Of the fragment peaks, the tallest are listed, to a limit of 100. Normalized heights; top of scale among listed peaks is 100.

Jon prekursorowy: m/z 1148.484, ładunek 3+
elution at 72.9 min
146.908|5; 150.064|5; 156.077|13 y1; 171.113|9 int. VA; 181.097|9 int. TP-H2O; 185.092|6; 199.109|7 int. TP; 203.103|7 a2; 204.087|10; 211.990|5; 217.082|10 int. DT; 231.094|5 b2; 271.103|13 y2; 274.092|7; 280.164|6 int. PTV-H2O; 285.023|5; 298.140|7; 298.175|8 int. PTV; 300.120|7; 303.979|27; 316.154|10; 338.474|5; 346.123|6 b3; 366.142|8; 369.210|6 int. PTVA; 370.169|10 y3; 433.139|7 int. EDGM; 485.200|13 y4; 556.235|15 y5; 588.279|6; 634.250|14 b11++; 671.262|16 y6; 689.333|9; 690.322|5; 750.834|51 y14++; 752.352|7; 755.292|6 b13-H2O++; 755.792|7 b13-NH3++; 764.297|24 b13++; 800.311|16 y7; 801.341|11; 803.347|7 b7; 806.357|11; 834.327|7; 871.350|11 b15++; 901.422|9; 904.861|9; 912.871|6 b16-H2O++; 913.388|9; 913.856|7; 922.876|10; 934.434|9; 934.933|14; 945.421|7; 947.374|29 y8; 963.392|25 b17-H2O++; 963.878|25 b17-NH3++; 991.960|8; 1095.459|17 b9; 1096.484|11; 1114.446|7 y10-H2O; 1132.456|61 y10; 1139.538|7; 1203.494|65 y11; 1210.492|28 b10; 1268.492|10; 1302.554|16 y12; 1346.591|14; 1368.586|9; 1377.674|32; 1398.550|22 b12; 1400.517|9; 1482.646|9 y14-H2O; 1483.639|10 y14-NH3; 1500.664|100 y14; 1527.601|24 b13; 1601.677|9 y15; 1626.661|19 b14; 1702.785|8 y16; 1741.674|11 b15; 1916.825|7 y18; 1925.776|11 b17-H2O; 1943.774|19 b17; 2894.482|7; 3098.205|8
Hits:
  TEDSVRDYEDGMEVDTTPTVAGQFEDADVDH, firm
Modified residues: none
Chemical formula: C142H211N37O61S
Share of listed intensity explained: 70%
Bond coverage: 23 of 30
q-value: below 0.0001
Species: Bos taurus
Precursor neutral mass: 3442.430 Da
Order not fixed by the main ion series: T1-E2, S4-D7, Y8-E9, P18-T19, G22-Q23

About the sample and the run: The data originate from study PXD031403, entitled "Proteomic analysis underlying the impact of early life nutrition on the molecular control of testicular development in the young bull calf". The sample was taken from Bos taurus. Sample conditions: material: testes parenchyma. The protease used was trypsin. Mass spectrometer Q Exactive, fragmentation HCD.